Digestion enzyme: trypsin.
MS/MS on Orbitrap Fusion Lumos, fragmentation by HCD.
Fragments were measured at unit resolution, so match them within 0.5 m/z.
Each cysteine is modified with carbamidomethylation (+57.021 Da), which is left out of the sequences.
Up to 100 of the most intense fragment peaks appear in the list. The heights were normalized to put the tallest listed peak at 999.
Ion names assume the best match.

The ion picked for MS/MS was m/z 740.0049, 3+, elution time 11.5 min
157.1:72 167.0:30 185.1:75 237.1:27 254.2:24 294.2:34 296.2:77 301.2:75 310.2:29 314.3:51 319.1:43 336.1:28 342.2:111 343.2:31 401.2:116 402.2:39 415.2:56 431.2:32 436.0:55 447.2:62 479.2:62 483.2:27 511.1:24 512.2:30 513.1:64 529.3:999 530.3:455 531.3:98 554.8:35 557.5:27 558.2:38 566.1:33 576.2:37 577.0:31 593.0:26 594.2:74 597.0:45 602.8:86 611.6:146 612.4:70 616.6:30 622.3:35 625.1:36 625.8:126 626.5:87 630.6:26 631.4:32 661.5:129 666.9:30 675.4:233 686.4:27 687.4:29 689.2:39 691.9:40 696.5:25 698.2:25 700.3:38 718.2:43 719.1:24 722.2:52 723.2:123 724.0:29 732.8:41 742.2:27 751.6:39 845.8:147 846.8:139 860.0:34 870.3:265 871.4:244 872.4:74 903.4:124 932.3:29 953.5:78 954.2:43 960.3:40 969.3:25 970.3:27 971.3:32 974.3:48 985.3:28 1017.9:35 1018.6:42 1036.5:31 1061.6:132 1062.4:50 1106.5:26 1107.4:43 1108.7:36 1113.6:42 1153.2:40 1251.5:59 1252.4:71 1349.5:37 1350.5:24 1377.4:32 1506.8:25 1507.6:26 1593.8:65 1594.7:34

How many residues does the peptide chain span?
Its length is 19 residues.

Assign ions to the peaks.
529.3	y4
870.3	y7
1106.5	y9
686.4	y11²⁺
185.1	b2
718.2	b7
723.2	b13²⁺
845.8	b15²⁺
1036.5	b18²⁺
626.5	y5-H2O
700.3	b7-H2O
157.1	a2
530.3	y4 M+1
719.1	b7 M+1

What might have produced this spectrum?
PSETSTDEHQHVPEDPREK - 99%

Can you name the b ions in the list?
b2, b7, b13, b15 and b18.

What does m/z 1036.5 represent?
The annotation at m/z 1036.5 is b18²⁺, which stands for the first 18 residues (PSETSTDEHQHVPEDPRE), charge 2+.

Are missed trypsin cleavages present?
The sequence shows 1: after R17.